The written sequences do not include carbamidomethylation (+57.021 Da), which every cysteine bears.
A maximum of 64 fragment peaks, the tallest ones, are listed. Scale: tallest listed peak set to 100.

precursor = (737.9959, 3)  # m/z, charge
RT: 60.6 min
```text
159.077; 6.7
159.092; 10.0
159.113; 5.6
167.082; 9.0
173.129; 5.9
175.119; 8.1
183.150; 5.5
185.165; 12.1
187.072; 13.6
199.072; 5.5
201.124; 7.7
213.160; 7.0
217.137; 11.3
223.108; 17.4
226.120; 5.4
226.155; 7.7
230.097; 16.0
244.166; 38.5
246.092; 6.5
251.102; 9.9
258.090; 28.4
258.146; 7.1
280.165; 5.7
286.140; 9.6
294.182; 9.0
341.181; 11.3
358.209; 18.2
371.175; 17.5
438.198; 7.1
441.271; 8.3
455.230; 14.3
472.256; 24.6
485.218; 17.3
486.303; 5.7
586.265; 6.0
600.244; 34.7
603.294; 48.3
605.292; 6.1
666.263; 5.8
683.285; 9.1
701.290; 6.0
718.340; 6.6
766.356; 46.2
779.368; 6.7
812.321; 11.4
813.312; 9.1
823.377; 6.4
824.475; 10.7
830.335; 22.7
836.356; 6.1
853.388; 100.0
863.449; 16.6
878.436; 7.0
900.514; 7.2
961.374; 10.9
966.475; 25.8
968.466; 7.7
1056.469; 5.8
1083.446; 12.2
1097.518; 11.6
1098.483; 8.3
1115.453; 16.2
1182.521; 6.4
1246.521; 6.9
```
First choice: ADVPCLNDTEMLSYMNNPK
Estimated probability: 0.99
Elemental formula: C92H146N24O33S3
Monoisotopic mass: 2210.9646 Da
Bond coverage: 10 of 18
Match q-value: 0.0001
Fragment ions:
mz,ion
244.17,y_2
358.21,y_3
472.26,y_4
603.29,y_5
766.36,y_6
853.39,y_7
966.48,y_8
1097.52,y_9
187.07,b_2
286.14,b_3
1246.52,b_11
226.16,y_2-H2O
341.18,y_3-NH3
455.23,y_4-NH3
586.27,y_5-NH3
836.36,y_7-NH3
159.08,a_2
258.15,a_3
173.13,int(LS-CO)
201.12,int(LS)
223.11,int(SY-CO)
230.10,int(PC-CO)
246.09,int(MN)
251.10,int(SY)
258.09,int(PC)
371.18,int(PCL)
485.22,int(PCLN)
600.24,int(PCLND)
701.29,int(PCLNDT)

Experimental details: Digestion enzyme: trypsin. Fragmentation method: HCD.